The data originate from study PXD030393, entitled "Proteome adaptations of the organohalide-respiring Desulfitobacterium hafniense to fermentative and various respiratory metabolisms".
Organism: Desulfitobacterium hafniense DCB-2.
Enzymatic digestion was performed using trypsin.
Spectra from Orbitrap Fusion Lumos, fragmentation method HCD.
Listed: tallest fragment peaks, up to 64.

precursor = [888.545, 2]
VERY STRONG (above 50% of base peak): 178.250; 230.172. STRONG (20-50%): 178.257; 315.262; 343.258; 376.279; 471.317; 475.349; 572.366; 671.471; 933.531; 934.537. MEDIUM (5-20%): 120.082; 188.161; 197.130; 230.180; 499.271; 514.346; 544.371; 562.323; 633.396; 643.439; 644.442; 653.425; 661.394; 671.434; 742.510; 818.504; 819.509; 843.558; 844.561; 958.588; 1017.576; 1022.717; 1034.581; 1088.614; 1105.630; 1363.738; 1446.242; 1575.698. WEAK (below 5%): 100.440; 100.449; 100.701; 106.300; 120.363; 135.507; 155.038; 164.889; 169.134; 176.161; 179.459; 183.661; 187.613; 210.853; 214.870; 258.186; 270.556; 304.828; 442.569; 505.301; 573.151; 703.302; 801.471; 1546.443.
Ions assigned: 376.28 -> y1 +K(tmt), 475.35 -> y2 +V, 671.47 -> y4 +PV, 742.51 -> y5 +A, 843.56 -> y6 +T, 958.59 -> y7 +D, 343.26 -> b1 +(tmt)-I, 471.32 -> b2 +Q, 572.37 -> b3 +T, 671.43 -> b4 +V, 818.50 -> b5 +F, 933.53 -> b6 +D, 1034.58 -> b7 +T, 653.43 -> b4-H2O, 801.47 -> b5-NH3, 315.26 -> a1, 544.37 -> a3, 643.44 -> a4, 169.13 -> int(PV-CO), 197.13 -> int(PV), 120.08 -> immonium F, 230.17 -> whole tag, 844.56 -> y6+i, 934.54 -> b6+i
Shortlist:
1. (tmt)-IQTVFDTAPVVK(tmt)	99%
Mods: a TMT 6/10/11-plex tag on the N-terminus and a TMT 6/10/11-plex tag on K12
Elemental formula: C77[13C]8H140N16[15N]2O22
Share of listed intensity explained: 61%
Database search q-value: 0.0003
Protein's organism: Desulfitobacterium hafniense
Precursor neutral mass: 1775.075 Da
Residues whose order the peaks leave open: P9-V10